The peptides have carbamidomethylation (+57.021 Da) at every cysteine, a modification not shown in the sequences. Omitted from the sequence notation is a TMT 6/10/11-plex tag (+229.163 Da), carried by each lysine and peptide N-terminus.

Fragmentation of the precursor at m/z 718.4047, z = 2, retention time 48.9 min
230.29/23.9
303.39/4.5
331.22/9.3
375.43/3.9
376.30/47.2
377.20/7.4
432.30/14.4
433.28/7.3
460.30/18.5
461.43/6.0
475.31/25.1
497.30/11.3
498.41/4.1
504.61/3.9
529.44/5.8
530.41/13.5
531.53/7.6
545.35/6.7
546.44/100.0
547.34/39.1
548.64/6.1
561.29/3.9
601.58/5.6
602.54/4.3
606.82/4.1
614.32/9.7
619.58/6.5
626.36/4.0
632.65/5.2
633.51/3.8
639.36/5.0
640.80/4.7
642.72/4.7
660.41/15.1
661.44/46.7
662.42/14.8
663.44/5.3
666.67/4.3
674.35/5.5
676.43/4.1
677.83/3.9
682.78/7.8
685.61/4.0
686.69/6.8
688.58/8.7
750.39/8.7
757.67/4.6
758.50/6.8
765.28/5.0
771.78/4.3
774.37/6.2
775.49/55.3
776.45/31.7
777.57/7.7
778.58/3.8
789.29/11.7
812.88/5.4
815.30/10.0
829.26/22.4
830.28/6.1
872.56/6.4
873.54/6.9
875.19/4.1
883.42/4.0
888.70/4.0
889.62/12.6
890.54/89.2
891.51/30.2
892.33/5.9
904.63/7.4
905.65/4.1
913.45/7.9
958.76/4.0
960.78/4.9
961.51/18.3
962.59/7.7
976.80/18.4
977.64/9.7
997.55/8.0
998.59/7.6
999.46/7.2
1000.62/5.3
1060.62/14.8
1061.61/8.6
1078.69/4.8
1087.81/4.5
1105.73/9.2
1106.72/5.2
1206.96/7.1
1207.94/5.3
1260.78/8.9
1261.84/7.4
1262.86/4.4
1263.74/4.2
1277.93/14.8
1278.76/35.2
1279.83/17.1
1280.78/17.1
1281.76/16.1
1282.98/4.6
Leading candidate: TESLDDAVK (secure)
Molecular formula: C56[13C]8H108N12[15N]2O22
Calculated monoisotopic mass: 1434.7972 Da
Error: -1.6 ppm
Cleavages seen: 8 of 8
Precursor neutral mass: 1434.795 Da
Order not fixed by the main ion series: none
Peak labels:
m/z 331.22: b1
m/z 376.30: y1
m/z 377.20: y1 isotope
m/z 432.30: a2
m/z 460.30: b2
m/z 461.43: b2 isotope
m/z 475.31: y2
m/z 546.44: y3
m/z 660.41: b4
m/z 661.44: y4
m/z 662.42: y4 isotope
m/z 758.50: y5-H2O
m/z 775.49: b5
m/z 776.45: y5
m/z 777.57: y5 isotope
m/z 889.62: y6
m/z 890.54: b6
m/z 891.51: b6 isotope
m/z 961.51: b7
m/z 962.59: b7 isotope
m/z 1060.62: b8
m/z 1061.61: b8 isotope
m/z 1105.73: y8
m/z 1106.72: y8 isotope

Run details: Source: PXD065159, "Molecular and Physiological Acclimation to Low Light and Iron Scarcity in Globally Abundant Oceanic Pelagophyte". In terms of species, the sample is from Pelagomonas calceolata. Digest: trypsin. Fragmentation: CID; instrument: LTQ Orbitrap Velos. Fragment tolerance: 0.5 m/z.